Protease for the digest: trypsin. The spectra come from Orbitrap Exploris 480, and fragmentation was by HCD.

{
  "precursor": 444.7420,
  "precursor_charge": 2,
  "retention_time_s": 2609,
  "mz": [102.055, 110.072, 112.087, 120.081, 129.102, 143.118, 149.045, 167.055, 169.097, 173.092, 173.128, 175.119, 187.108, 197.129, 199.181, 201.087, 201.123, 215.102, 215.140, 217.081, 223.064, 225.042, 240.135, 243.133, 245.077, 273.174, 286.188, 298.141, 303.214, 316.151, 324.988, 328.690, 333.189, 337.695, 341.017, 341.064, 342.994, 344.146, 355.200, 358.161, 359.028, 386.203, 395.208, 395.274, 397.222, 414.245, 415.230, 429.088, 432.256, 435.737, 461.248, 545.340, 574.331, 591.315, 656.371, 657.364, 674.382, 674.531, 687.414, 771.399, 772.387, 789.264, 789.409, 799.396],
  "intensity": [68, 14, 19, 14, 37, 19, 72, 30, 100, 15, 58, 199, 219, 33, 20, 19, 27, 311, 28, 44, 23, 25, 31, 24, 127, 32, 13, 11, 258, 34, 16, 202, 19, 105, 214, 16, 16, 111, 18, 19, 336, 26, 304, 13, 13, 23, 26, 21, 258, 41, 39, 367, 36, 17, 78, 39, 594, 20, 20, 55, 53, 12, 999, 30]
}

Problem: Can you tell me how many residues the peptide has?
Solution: Residue count: 7.

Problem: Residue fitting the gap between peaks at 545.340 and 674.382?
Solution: Observed difference: 129.042. Matching residue: glutamate (E). Residue mass: 129.043.

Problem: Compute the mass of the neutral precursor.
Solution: 887.469 Da, i.e. (m/z − 1.00728) × 2.

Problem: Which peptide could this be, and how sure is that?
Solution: VDELERK (confidence 0.99)

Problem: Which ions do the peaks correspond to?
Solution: 102.055 (imm. E) | 112.087 (imm. R-NH3) | 129.102 (y1-H2O+) | 187.108 (a2+) | 215.102 (b2+) | 215.140 (EL-CO internal) | 217.081 (DE-CO internal) | 243.133 (EL internal) | 245.077 (DE internal) | 273.174 (y4++) | 286.188 (y2-NH3+) | 303.214 (y2+) | 316.151 (a3+) | 328.690 (y5-H2O++) | 337.695 (y5++) | 344.146 (b3+) | 358.161 (DEL internal) | 386.203 (y6-H2O++) | 395.208 (y6++) | 414.245 (y3-H2O+) | 415.230 (y3-NH3+) | 432.256 (y3+) | 435.737 (prec-H2O++) | 545.340 (y4+) | 656.371 (y5-H2O+) | 674.382 (y5+) | 771.399 (y6-H2O+) | 772.387 (y6-NH3+) | 789.409 (y6+)
Further peaks fit a co-eluting peptide: EALLQASR/2 at m/z 444.25, with 175.119 (y1+) | 201.087 (b2+) | 333.189 (y3+) | 461.248 (y4+) | 574.331 (y5+) | 687.414 (y6+)